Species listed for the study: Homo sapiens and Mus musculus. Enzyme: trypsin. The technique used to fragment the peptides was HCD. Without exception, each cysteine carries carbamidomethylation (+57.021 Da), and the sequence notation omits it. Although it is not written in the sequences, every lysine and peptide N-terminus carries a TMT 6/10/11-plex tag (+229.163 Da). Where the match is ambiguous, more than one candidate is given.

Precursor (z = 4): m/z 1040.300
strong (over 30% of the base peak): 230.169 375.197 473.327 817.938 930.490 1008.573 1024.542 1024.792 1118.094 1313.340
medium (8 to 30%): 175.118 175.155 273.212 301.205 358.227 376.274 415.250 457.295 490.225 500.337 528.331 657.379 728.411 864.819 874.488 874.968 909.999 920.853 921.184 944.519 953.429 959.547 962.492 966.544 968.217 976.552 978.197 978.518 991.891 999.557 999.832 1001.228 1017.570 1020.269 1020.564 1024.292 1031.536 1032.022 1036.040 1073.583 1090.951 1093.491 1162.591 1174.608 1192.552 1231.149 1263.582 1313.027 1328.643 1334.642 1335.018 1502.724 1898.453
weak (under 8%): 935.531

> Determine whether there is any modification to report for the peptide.
Yes, it carries oxidation on M25.

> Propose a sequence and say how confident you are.
ANLEAFTADKDIAITSDKPAAAVGM(+15.99)AGSFTDAER
How sure: 99%

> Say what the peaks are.
cleaved tag (230.169); b(11)++ (817.938); precursor-CH4SO++++ iso1 (1024.542); y(3) (375.197); precursor-CH4SO++++ iso2 (1024.792); y(17)-CH4SO++ (930.490); b(17)++ (1118.094); y(1) (175.118); precursor-CH4SO++++ (1024.292); b(4) (657.379); b(9) (1162.591); b(13)++ (909.999); y(11)-CH4SO (1093.491); b(2) (415.250); y(16)-CH4SO (1502.724); b(20)+++ iso1 (921.184); b(21)+++ (944.519); b(5) (728.411); b(14)++ (966.544); b(1) (301.205); b(18)+++ (864.819); y(17)++ (962.492); y(12)-CH4SO (1192.552); b(23)+++ (1001.228); a(1) (273.212); b(3) (528.331); a(3) (500.337); y(9) (953.429); b(12)++ (874.488); y(4) (490.225); b(20)+++ (920.853); precursor-NH3++++ (1036.040)

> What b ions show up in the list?
b1, b2, b3, b4, b5, b9, b11, b12, b13, b14, b17, b18, b20, b21 and b23.